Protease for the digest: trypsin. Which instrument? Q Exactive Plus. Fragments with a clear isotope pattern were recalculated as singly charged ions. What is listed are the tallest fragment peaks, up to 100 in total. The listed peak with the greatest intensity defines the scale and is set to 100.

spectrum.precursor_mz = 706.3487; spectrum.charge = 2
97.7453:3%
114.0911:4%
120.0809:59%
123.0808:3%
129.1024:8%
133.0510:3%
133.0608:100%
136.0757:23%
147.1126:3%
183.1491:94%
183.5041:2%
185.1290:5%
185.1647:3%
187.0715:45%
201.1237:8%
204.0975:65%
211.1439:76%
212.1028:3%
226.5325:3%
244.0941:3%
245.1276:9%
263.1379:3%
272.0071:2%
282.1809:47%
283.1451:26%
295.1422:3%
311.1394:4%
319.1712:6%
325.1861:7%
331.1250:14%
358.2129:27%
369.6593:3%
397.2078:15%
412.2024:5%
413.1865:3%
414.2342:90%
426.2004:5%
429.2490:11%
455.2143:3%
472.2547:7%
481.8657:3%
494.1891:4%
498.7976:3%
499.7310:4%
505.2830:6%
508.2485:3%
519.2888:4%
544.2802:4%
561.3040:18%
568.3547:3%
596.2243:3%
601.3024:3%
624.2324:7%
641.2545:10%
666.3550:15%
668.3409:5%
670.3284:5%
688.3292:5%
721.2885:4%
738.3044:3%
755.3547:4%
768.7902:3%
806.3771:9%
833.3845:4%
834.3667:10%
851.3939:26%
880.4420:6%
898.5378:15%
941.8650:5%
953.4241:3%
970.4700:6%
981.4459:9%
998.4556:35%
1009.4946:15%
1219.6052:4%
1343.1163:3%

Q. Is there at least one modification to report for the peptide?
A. None to report.

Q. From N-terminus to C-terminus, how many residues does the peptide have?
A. It has 12 residues.

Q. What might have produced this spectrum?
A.
1) FYSENPLFPIAN	confident

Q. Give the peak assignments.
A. 133.0608 is y1, 204.0975 is y2, 414.2342 is y4, 561.3040 is y5, 311.1394 is b2, 641.2545 is b5, 738.3044 is b6, 851.3939 is b7, 998.4556 is b8, 187.0715 is y2-NH3, 397.2078 is y4-NH3, 544.2802 is y5-NH3, 624.2324 is b5-NH3, 721.2885 is b6-NH3, 833.3845 is b7-H2O, 834.3667 is b7-NH3, 981.4459 is b8-NH3, 283.1451 is a2, 970.4700 is a8, 183.1491 is internal PL-CO, 185.1290 is internal IA, 211.1439 is internal PL, 212.1028 is internal NP, 244.0941 is internal EN, 245.1276 is internal FP, 282.1809 is internal PIA, 325.1861 is internal NPL, 331.1250 is internal SEN, 358.2129 is internal PLF, 429.2490 is internal FPIA, 472.2547 is internal NPLF, 494.1891 is internal YSEN, 120.0809 is immonium F, 136.0757 is immonium Y

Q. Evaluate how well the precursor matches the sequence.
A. The error is +0.6 ppm, given a calculated m/z of 706.3483.